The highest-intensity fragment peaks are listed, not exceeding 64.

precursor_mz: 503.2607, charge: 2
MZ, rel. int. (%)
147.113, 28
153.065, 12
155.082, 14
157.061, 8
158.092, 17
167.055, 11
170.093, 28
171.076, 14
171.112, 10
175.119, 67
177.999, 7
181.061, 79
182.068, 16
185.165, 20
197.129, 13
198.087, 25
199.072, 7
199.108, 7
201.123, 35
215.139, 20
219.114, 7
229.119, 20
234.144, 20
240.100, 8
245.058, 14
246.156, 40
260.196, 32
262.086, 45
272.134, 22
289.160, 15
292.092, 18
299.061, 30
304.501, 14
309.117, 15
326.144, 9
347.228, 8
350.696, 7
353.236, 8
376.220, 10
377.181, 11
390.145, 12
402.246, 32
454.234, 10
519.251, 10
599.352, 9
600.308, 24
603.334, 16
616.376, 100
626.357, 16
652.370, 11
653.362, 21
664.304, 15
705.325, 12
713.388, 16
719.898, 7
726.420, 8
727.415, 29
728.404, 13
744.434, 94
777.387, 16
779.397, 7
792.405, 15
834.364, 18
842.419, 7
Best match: NM(ox)QITINR, 99%
Modifications: oxidation on M2; Theoretical neutral mass: 1004.5073 Da; Precursor error: -0.5 ppm; Intensity explained: 40%; Bond coverage: 5 of 7; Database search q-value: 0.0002; From protein: von Willebrand factor A domain-containing protein 8 (VWA8, A3KMH1); Location: 1535-1542; Species: Homo sapiens; Measured neutral mass: 1004.507 Da; Residues the ladder does not order: N1-M2, I4-T5
Peak annotations:
| m/z | ion |
|---|---|
| 158.092 | y1-NH3+ |
| 175.119 | y1+ |
| 198.087 | b2-CH4SO+ |
| 245.058 | b2-NH3+ |
| 262.086 | b2+ |
| 272.134 | y2-NH3+ |
| 289.160 | y2+ |
| 326.144 | b3-CH4SO+ |
| 390.145 | b3+ |
| 402.246 | y3+ |
| 599.352 | y5-NH3+ |
| 616.376 | y5+ |
| 653.362 | b6-CH4SO+ |
| 726.420 | y6-H2O+ |
| 727.415 | y6-NH3+ |
| 744.434 | y6+ |

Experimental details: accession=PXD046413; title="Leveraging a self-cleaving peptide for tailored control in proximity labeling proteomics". Sample: Homo sapiens. Enzymatic digestion was performed using trypsin. The instrument used was Q Exactive HF. Charge deconvolution was applied to those fragments whose charge was readable.